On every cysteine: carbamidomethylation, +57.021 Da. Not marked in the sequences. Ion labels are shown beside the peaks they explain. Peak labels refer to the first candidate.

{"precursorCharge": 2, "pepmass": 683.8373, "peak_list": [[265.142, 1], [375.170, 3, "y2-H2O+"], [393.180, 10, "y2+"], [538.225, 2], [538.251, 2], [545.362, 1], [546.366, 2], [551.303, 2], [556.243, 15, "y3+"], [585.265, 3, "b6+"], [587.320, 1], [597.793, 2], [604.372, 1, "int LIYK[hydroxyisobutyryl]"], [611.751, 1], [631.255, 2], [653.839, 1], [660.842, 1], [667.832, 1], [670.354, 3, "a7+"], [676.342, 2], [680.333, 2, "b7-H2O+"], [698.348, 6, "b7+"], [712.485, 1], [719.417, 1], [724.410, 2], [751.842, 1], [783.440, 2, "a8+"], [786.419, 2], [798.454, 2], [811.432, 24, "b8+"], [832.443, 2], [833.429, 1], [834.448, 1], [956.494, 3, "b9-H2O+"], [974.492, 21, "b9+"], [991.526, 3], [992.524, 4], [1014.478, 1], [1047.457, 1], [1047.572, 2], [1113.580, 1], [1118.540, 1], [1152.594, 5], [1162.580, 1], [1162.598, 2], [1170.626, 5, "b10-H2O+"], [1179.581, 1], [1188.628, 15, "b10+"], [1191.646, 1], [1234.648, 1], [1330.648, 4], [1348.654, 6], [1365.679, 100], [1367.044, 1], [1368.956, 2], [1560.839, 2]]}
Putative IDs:
1. STTTGHLIYK[hydroxyisobutyryl]C [90%]
Modifications: hydroxyisobutyrylation on K10 | Calculated mass: 1365.6599 Da | Explained intensity: 39% | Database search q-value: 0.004 | Observed mass: 1365.660 Da | Termini: one end was not made by the enzyme

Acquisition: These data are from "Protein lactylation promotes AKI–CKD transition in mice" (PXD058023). Sample organism: Mus musculus. The protein sample was treated with trypsin for digestion. Acquired on timsTOF Pro. These are deconvoluted peaks, so an ion of higher charge, the precursor included, can appear at its 1+ m/z.